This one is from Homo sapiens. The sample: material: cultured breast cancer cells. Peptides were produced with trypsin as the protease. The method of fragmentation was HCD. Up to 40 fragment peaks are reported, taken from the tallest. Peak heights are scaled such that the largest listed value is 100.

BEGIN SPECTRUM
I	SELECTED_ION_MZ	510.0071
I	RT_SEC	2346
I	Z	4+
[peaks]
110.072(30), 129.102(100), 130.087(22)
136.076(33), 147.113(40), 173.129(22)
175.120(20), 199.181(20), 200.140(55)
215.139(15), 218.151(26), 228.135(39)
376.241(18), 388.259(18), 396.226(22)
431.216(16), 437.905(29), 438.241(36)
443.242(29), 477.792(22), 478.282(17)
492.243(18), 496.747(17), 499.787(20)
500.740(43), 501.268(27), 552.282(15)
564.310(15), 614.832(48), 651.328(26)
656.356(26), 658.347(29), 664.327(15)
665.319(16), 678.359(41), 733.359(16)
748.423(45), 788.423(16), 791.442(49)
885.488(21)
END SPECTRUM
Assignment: GSKYNNGSTELHSSSVGLAK isolated at M+1
Confidence in the match: 90%
Next best: none close
Modified residues: none
Elemental formula: C85H138N26O32
Calculated monoisotopic mass: 2034.9970 Da
Source protein: Phosphorylase b kinase regulatory subunit beta (PHKB, Q93100)
Species: Homo sapiens
Order not fixed by the main ion series: G1-G7, S13-V16, G17-L18
Marked peaks:
110.072,imm(H)
129.102,y1-H2O+
130.087,y1-NH3+
136.076,imm(Y)
147.113,y1+
200.140,y2-H2O+
218.151,y2+
388.259,y4+
431.216,internal-STEL
443.242,y9++
499.787,y10++
564.310,y11++
614.832,y12++
658.347,y13++
748.423,y8+
885.488,y9+